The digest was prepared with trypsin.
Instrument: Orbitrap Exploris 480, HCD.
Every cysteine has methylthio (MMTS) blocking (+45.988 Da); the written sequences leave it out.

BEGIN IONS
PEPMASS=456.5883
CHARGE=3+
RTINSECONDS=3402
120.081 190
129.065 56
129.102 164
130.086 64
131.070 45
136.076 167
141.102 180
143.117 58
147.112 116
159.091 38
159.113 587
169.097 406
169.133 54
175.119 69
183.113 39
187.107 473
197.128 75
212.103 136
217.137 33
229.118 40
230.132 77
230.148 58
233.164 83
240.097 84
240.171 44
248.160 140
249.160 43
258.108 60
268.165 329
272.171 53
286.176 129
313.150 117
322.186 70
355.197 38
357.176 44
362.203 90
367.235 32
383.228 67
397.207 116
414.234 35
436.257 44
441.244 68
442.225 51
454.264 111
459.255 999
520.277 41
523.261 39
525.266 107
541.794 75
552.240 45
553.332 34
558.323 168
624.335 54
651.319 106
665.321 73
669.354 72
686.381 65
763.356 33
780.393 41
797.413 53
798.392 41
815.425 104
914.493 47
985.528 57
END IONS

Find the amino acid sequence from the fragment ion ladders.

The precursor at m/z 456.5883 with charge 3+ has a neutral mass of 1366.743 Da.

Series: y; read from: C-terminus; start: water plus a proton (19.018):
y1 147.112: +128.094 = K
y2 248.160: +101.048 = T
y3 362.203: +114.043 = N
y4 459.255: +97.052 = P
y5 558.323: +99.068 = V
y6 686.381: +128.058 = Q
y7 815.425: +129.044 = E
y8 914.493: +99.068 = V
y9 985.528: +71.035 = A
From the last y ion to the intact peptide (MH+): 382.22 = a gap that this step does not resolve

b ladder, read from the N-terminal end, beginning with a proton (1.007):
b2 187.107: +186.100 = possibly S + V (order not shown)
b3 286.176: +99.069 = V
b4 383.228: +97.052 = P
b5 454.264: +71.036 = A
b6 553.332: +99.068 = V

Combined: <gap 186.100>VPAVEQVPNTK. These steps give only the mass of each gap.

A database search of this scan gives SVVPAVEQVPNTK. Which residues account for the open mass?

The gap of 186.100 is SV, calculated 186.100.
Total: 1366.746 Da calculated, 1366.743 Da from the precursor.

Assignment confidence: high
Peak annotations: y1-H2O at 129.102, y1-NH3 at 130.086, y1 at 147.112, a2 at 159.113, b2-H2O at 169.097, internal-VP-CO at 169.133, b2 at 187.107, internal-VP at 197.128, internal-PN at 212.103, internal-VE at 229.118, y4++ at 230.132, y2-H2O at 230.148, internal-EQ-H2O at 240.097, y2 at 248.160, internal-EQ at 258.108, b3-H2O at 268.165, b3 at 286.176, internal-PNT at 313.150, internal-VEQ at 357.176, y3 at 362.203, internal-VVPA at 367.235, b4 at 383.228, internal-PAVE at 397.207, b5-H2O at 436.257, y4-H2O at 441.244, y4-NH3 at 442.225, b5 at 454.264, y4 at 459.255, internal-PAVEQ at 525.266, y10++ at 541.794, b6 at 553.332, y5 at 558.323, internal-PAVEQV at 624.335, y6-NH3 at 669.354, y6 at 686.381, y7-H2O at 797.413, y7-NH3 at 798.392, y7 at 815.425, y8 at 914.493, y9 at 985.528